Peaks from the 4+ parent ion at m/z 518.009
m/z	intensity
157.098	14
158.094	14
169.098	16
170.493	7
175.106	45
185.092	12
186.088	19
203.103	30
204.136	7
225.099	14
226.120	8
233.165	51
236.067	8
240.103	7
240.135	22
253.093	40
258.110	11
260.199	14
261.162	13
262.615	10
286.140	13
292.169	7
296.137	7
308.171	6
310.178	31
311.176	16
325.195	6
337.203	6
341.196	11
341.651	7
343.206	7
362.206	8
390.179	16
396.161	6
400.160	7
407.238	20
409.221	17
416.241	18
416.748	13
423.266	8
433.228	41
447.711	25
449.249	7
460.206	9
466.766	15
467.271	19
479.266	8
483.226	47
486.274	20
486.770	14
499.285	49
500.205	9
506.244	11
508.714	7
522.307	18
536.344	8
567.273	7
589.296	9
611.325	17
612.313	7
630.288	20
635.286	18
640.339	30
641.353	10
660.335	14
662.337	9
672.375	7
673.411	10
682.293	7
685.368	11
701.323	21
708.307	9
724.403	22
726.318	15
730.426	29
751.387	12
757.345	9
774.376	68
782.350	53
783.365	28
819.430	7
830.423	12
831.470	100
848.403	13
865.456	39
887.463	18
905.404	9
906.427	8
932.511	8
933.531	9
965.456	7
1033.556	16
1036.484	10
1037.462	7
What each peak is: 204.136 (y2+); 262.615 (b4++); 292.169 (y5++); 341.196 (y3+); 433.228 (y8++); 447.711 (b8++); 483.226 (b9++); 567.273 (b11++); 640.339 (y6+); 708.307 (b6-H2O+); 726.318 (b6+); 751.387 (y7-NH3+); 865.456 (y8+); 965.456 (b9+); 1033.556 (y10+); 1036.484 (b10+)
Shortlist:
- HRDDTTPAAAPAPQGLEHGK (confident)
PTMs: none
Theoretical neutral mass: 2068.0086 Da
Explained intensity: 18%
Taxon: Mus musculus
Order not fixed by the main ion series: H1-D4, P7-A8, P13-Q14, L16-E17, G19-K20
Probably mixed in: FLNAENAQK (2+), giving 261.162 (b2+); 589.296 (y5+); 660.335 (y6+); 774.376 (y7+); 887.463 (y8+)

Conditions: organism=Mus musculus. Digest: trypsin. The spectra come from Orbitrap Exploris 480, and fragmentation was by HCD.